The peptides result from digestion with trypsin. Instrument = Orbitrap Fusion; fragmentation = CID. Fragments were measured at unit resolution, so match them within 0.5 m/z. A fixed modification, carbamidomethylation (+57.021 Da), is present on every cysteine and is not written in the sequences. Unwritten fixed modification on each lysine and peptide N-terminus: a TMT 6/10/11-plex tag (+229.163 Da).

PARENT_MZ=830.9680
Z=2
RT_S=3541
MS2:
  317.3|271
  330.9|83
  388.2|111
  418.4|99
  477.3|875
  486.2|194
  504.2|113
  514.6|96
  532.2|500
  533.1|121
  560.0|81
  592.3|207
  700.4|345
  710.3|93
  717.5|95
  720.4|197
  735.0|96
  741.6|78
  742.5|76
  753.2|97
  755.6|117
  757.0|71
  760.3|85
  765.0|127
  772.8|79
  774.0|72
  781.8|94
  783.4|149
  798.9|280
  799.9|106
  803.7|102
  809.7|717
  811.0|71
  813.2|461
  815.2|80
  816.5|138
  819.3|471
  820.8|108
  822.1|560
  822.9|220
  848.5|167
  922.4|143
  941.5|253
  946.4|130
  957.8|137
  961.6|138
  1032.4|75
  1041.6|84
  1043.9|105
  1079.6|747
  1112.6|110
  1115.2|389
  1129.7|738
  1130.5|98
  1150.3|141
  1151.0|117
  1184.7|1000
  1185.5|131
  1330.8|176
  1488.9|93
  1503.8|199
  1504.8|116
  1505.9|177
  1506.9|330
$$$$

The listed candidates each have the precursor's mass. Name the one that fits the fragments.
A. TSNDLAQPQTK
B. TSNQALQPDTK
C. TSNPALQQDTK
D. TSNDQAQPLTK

C: TSNPALQQDTK.

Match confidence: 0.99
What each peak is:
mz,ion
1184.7,b(9)
477.3,y(2)
1129.7,y(8)
822.1,parent-H2O(2+)
532.2,b(3)
700.4,b(5)
941.5,b(7)
592.3,y(3)
720.4,y(4)
1330.8,y(10)
848.5,y(5)
961.6,y(6)
1185.5,b(9)+i
533.1,b(3)+i
504.2,a(3)
1112.6,y(8)-NH3
1130.5,y(8)+i
1041.6,a(8)
1032.4,y(7)